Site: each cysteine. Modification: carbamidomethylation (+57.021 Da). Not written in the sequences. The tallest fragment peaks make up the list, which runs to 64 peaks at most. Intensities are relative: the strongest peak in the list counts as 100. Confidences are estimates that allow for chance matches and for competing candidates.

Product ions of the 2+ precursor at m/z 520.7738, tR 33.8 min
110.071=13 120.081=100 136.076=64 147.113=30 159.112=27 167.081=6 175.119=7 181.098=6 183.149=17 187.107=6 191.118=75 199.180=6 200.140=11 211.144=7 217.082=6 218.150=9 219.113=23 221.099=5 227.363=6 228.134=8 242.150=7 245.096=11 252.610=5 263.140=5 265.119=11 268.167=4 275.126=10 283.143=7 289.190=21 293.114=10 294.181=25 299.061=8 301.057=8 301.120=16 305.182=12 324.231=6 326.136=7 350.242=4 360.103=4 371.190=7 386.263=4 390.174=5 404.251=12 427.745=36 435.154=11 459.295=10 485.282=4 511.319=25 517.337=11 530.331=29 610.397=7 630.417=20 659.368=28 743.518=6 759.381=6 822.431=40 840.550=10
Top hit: AFYEAGIAAK, 0.99
Theoretical neutral mass: 1039.5338 Da; Precursor mass error: -0.8 ppm; Intensity explained: 54%; Bonds covered: 7 of 9; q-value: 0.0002; Source protein: Intraflagellar transport protein 172 homolog (IFT172, Q9UG01); Residues the ladder does not order: A1-F2, G6-I7
Annotated peaks:
immonium F: 120.081
a2: 191.118
immonium Y: 136.076
y8: 822.431
y1: 147.113
y6: 530.331
y7: 659.368
b2: 219.113
y3: 289.190
y2-H2O: 200.140
int. YE-CO: 265.119
int. YE: 293.114
y5: 459.295
y2: 218.150
int. EAGI: 371.190
int. AGI: 242.150

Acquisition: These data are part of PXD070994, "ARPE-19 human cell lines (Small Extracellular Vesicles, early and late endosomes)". Sample from Homo sapiens. Sample details: strain: ARPE-19; material: small extracellular vesicles. Peptides were produced with trypsin as the protease. Instrument = Q Exactive HF.